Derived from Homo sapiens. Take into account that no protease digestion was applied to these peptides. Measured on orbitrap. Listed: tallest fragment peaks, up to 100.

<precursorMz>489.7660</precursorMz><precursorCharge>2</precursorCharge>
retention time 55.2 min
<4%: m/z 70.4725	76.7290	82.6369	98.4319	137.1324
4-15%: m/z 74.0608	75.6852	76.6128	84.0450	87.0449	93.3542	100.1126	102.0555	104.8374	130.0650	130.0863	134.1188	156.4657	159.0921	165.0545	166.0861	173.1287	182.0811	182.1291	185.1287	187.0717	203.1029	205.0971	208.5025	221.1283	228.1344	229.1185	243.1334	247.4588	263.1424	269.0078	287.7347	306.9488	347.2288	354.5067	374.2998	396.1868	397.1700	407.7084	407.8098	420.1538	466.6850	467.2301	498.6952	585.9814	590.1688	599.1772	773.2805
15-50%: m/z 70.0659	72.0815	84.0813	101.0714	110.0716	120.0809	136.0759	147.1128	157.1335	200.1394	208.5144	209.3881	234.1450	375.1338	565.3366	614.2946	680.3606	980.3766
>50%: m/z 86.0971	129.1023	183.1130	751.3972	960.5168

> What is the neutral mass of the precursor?
977.517 Da = 2 × (m/z − 1.00728).

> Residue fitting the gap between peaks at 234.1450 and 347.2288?
Difference 113.0838, in line with leucine or isoleucine (L/I) (residue mass 113.0841).

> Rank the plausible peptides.
QVADAFLSK (prob. 99%)

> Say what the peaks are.
147.11: y1; 234.15: y2; 347.23: y3; 565.34: y5; 680.36: y6; 751.40: y7; 228.13: b2; 129.10: y1-H2O; 130.09: y1-NH3; 396.19: b4-H2O; 397.17: b4-NH3; 614.29: b6-H2O; 101.07: a1; 200.14: a2; 187.07: int AD; 72.08: imm(V); 84.05: imm(Q-NH3); 84.08: imm(K-NH3); 86.10: imm(L/I); 120.08: imm(F)

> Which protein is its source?
Conserved oligomeric Golgi complex subunit 6 (COG6, Q9Y2V7), residues 151 to 159.

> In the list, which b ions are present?
b2.

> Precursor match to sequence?
The calculated m/z is 489.7664, so the error is -0.8 ppm.

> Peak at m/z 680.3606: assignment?
Assignment for m/z 680.3606: y6, i.e. the last 6 residues (DAFLSK), charge 1+.